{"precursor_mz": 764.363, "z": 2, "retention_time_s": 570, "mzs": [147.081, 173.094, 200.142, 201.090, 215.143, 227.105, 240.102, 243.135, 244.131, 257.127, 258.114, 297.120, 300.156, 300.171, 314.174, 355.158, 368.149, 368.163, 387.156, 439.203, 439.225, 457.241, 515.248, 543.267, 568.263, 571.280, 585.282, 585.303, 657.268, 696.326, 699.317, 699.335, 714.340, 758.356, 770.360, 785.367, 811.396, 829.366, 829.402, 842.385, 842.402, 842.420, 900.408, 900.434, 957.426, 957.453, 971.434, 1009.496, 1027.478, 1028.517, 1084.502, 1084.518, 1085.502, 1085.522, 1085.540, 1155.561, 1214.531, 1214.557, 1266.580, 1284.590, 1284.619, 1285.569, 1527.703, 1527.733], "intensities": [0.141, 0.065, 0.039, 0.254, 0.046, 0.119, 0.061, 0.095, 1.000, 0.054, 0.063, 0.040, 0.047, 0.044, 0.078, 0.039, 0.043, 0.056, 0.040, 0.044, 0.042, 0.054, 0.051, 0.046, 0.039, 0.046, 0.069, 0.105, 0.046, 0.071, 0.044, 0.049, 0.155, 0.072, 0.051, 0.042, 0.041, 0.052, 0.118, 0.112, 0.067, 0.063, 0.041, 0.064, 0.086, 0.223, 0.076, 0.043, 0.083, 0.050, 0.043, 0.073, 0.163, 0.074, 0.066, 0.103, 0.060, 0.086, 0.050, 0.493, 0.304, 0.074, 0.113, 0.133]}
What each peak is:
y1 +Q: 147.08
y2 +P: 244.13
y6: 758.36
y7 +A: 829.40
y8 +A: 900.43
y9 +G: 957.45
y10 +A: 1028.52
y11 +G: 1085.52
y11²⁺: 543.27
y12 +E: 1214.56
b2 +AE: 201.09
b3 +I: 314.17
b6 +EGA: 571.28
b8 +GA: 699.34
b9 +A: 770.36
b11 +KE: 1027.48
b12 +Q: 1155.56
b13 +E: 1284.62
y2-NH3: 227.11
y3-H2O: 355.16
y7-H2O: 811.40
b11-H2O: 1009.50
b13-H2O: 1266.58
a2: 173.09
prec: 1527.73
int AK: 200.14
int EI-CO: 215.14
int EQ-H2O: 240.10
int EI: 243.14
int GAGA: 257.13
int EQ: 258.11
int IEG: 300.16
int EQE: 387.16
int AKEQ: 457.24
int KEQE: 515.25
Call: AEIEGAGAAKEQEPQ (0.99)
Explained intensity: 62%; Cleavages seen: 12 of 14; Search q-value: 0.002; Neutral mass: 1526.711 Da

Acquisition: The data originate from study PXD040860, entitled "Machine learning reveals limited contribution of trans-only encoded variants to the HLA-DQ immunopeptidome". The sample originates from Homo sapiens. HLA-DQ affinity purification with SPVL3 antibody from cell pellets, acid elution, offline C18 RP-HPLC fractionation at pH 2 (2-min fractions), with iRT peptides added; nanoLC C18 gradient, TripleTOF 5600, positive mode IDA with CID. Conditions of this sample: run type: fraction series; strain: IHW09090; material: HLA-homozygous B lymphoblastoid cells; medium: RPMI with 15% fetal bovine serum and sodium pyruvate; extract: HLA-DQ-bound peptides (SPVL3 antibody affinity eluate); fraction: RP-HPLC fraction 15. The workflow contained no protease digestion step. MS instrument: TripleTOF 5600.